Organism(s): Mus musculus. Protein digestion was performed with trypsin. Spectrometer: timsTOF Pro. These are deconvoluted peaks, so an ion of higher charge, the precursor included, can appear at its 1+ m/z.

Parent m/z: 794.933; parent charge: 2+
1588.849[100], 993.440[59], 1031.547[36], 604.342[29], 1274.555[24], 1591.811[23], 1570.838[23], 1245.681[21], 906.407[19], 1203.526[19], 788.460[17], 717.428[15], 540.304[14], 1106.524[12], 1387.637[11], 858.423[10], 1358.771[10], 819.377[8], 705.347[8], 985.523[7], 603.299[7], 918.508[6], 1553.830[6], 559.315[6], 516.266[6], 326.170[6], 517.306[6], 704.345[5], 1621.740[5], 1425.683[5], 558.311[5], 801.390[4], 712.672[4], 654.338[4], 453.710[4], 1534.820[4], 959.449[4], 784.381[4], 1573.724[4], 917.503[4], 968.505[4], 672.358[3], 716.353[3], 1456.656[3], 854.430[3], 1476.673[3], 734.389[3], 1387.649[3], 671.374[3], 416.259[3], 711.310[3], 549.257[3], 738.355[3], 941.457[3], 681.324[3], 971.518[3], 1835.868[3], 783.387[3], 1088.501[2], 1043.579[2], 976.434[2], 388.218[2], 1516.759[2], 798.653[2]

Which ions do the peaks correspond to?
416.259 -> y3 +QLR, 517.306 -> y4 +T, 604.342 -> y5 +S, 717.428 -> y6 +L, 788.460 -> y7 +A, 917.503 -> y8 +E, 1031.547 -> y9 +N, 1245.681 -> y10 +K(hib), 1358.771 -> y11 +L, 558.311 -> b4, 672.358 -> b5 +N, 801.390 -> b6 +E, 985.523 -> b8 +AL, 671.374 -> y11-NH3(2+), 326.170 -> b3-H2O, 540.304 -> b4-H2O, 654.338 -> b5-H2O, 783.387 -> b6-H2O, 784.381 -> b6-NH3, 854.430 -> b7-H2O, 968.505 -> b8-NH3, 1588.849 -> precursor

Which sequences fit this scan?
#1 ETLK(hib)NEALSTQLR	probable, 90%

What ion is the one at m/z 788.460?
The ion observed at m/z 788.460 is y7. It represents the last 7 residues (ALSTQLR), charge 1+.